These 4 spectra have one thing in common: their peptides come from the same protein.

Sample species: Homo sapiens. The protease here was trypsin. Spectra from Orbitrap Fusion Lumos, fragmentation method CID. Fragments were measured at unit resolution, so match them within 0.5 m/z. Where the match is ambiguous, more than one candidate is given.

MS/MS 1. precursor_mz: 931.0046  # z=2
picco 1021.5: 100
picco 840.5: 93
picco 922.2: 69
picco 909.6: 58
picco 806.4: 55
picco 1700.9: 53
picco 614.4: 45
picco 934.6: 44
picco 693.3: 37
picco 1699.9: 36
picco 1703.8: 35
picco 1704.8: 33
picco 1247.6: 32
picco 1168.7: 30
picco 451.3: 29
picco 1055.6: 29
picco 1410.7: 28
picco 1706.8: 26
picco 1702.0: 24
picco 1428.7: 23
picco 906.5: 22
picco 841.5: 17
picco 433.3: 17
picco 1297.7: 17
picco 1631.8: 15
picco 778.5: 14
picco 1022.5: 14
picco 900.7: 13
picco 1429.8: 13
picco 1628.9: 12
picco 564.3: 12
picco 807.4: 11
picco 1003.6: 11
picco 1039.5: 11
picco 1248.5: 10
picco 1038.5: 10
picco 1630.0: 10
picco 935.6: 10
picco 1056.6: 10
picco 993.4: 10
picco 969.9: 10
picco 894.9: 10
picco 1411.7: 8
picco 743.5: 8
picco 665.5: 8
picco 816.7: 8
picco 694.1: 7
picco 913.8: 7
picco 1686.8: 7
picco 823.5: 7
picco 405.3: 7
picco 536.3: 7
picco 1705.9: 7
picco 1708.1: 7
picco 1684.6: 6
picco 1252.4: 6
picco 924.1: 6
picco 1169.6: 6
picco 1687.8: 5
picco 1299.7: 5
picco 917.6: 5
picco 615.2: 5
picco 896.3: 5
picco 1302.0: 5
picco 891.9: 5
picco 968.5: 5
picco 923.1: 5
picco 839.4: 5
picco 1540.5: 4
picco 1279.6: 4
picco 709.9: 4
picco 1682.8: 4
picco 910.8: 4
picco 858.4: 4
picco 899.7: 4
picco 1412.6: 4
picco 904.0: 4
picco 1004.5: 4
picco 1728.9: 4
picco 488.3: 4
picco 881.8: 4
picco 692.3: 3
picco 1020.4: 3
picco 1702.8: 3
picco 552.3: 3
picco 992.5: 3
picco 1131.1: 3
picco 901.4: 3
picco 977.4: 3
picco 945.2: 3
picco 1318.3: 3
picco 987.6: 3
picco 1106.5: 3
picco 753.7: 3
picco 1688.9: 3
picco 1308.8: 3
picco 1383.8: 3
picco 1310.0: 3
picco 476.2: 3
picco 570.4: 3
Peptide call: [TMTpro]-QMELQSPEYK[TMTpro] (confidence 99%)
Identified fragments: 405.3: a1 | 433.3: b1 | 451.3: y1 | 536.3: a2 | 564.3: b2 | 614.4: y2 | 665.5: a3 | 693.3: b3 | 743.5: y3 | 778.5: a4 | 806.4: b4 | 807.4: b4 13C | 823.5: y4-NH3 | 840.5: y4 | 841.5: y4 13C | 906.5: a5 | 917.6: b5-NH3 | 922.2: p-H2O(2+) | 934.6: b5 | 935.6: b5 13C | 1003.6: b6-H2O | 1021.5: b6 | 1022.5: b6 13C | 1038.5: y6-NH3 | 1055.6: y6 | 1056.6: y6 13C | 1168.7: y7 | 1169.6: y7 13C | 1247.6: b8 | 1248.5: b8 13C | 1279.6: y8-H2O | 1297.7: y8 | 1410.7: b9 | 1428.7: y9 | 1429.8: y9 13C

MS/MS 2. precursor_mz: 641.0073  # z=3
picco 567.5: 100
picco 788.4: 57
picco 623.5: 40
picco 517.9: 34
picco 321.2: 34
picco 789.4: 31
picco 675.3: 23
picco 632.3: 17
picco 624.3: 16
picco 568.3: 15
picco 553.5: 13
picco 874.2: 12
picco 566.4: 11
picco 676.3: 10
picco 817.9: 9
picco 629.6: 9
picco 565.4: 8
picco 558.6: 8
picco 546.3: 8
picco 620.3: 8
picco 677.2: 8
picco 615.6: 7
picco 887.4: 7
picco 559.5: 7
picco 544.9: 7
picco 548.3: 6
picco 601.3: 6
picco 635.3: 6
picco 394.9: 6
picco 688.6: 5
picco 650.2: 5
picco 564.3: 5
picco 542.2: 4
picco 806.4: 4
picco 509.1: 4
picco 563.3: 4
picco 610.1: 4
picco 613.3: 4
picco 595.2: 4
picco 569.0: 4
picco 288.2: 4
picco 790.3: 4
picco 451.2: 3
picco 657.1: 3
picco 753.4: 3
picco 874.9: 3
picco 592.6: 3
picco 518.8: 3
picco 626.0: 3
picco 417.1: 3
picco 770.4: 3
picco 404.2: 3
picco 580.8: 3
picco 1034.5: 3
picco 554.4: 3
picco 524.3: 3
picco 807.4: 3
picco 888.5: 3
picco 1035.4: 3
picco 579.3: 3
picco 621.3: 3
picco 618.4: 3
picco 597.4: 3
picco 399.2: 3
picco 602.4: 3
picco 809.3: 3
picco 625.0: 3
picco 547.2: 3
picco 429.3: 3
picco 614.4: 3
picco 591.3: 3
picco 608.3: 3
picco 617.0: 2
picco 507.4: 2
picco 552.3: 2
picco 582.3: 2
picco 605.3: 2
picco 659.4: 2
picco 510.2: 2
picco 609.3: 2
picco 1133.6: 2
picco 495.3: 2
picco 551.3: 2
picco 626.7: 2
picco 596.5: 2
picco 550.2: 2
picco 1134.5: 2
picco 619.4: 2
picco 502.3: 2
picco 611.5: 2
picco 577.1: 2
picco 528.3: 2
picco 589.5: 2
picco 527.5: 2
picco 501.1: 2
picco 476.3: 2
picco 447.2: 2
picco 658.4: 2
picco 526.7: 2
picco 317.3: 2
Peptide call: [TMTpro]-VCIGENNVIEEEIR (confidence 99%)
Identified fragments: 288.2: y2 | 399.2: y3-H2O | 404.2: b1 | 417.1: y3 | 517.9: b7(2+) | 546.3: y4 | 547.2: y4 13C | 558.6: y9(2+) or b8-H2O(2+) | 567.5: b8(2+) | 620.3: b3 | 621.3: b3 13C | 675.3: y5 | 676.3: y5 13C | 770.4: y6-H2O | 788.4: y6 | 789.4: y6 13C | 806.4: b5 | 807.4: b5 13C | 817.9: b12(2+) | 874.2: b13(2+) | 887.4: y7 | 888.5: y7 13C | 1034.5: b7 | 1133.6: b8

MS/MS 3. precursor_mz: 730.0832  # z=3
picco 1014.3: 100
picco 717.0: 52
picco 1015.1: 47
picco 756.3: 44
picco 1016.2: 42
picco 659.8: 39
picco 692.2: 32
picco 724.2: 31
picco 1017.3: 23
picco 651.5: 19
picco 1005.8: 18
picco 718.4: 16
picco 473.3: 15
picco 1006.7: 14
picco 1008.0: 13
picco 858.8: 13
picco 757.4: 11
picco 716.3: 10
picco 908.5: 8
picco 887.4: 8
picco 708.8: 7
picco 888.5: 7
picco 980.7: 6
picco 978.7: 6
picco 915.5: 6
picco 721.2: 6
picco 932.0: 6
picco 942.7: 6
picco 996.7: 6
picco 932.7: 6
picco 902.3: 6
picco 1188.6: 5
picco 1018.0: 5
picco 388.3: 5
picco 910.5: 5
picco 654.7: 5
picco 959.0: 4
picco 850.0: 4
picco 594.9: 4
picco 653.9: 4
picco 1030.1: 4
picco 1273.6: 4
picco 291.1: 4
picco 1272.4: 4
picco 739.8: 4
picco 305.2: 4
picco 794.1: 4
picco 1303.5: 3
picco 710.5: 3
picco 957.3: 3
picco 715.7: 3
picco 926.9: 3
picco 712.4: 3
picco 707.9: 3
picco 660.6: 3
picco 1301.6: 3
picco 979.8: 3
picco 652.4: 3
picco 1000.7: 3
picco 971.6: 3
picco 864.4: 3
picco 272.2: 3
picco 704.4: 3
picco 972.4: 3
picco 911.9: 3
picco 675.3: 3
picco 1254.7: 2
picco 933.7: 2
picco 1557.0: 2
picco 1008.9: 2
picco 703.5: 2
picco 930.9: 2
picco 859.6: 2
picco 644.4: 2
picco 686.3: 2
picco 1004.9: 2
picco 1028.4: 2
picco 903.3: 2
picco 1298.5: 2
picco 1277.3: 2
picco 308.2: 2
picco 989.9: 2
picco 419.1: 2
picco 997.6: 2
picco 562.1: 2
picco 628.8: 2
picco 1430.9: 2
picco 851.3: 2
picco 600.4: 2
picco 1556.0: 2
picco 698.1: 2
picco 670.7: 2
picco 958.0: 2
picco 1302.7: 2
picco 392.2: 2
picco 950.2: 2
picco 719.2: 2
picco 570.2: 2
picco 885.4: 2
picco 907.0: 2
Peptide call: NPNK[TMTpro]ELK[TMTpro]PGENSPR (confidence 99%)
Identified fragments: 272.2: y2 | 473.3: y4 | 594.9: y8(2+) | 651.5: y9(2+) | 659.8: y12(3+) | 692.2: y13(3+) | 716.3: y10(2+) | 717.0: b7(2+) | 724.2: p-H2O(3+) | 756.3: y7 | 757.4: y7 13C | 794.1: b9(2+) | 858.8: b10(2+) | 887.4: b5 | 915.5: b11(2+) | 932.0: y11(2+) | 959.0: b12(2+) | 1000.7: b6 | 1008.0: b13(2+) | 1188.6: y8 | 1301.6: y9 | 1302.7: y9 13C

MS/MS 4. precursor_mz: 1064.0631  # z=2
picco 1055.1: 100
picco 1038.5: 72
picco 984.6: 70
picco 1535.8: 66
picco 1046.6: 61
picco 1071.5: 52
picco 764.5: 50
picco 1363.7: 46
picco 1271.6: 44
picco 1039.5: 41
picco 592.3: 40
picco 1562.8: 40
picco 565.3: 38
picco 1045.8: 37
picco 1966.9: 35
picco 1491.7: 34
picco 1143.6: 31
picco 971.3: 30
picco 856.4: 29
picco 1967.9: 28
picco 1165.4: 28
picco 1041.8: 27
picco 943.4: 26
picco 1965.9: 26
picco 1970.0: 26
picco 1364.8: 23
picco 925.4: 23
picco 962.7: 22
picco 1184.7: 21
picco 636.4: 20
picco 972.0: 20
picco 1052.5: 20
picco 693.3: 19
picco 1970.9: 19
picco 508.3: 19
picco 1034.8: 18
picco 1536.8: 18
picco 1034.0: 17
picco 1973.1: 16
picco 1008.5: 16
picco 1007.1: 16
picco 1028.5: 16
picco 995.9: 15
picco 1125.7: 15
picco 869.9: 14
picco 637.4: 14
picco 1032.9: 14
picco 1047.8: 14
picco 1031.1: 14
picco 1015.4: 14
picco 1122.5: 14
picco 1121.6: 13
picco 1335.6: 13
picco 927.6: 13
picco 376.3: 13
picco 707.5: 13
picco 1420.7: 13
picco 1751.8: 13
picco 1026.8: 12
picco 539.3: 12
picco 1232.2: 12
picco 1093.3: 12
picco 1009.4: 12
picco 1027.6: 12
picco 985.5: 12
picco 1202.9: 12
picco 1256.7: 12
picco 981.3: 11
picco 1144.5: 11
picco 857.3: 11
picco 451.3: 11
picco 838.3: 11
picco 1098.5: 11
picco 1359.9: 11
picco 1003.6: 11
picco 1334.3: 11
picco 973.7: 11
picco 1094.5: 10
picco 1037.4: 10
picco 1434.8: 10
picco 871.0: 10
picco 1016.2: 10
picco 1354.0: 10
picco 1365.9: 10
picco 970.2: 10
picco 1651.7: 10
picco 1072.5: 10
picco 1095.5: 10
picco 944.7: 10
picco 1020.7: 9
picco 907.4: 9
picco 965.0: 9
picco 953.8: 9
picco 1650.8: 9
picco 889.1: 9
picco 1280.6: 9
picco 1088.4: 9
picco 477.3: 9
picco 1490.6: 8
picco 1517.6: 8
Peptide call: [TMTpro]-ATDTYSISGYGAAGGK[TMTpro] (confidence 99%)
Identified fragments: 376.3: b1 | 451.3: y1 | 477.3: b2 | 508.3: y2 | 565.3: y3 | 592.3: b3 | 636.4: y4 | 693.3: b4 | 707.5: y5 | 764.5: y6 | 838.3: b5-H2O | 856.4: b5 | 857.3: b5 13C | 925.4: b6-H2O | 927.6: y7 | 943.4: b6 | 984.6: y8 | 985.5: y8 13C | 1028.5: a7 | 1038.5: b7-H2O | 1039.5: b7-H2O 13C | 1055.1: p-H2O(2+) | 1071.5: y9 | 1072.5: y9 13C | 1125.7: b8-H2O | 1143.6: b8 | 1144.5: b8 13C | 1184.7: y10 | 1271.6: y11 | 1363.7: b10 | 1364.8: b10 13C | 1420.7: b11 | 1434.8: y12 | 1491.7: b12 | 1535.8: y13 | 1536.8: y13 13C | 1562.8: b13 | 1650.8: y14 | 1651.7: y14 13C | 1751.8: y15

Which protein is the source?
ALK tyrosine kinase receptor (ALK, Q9UM73).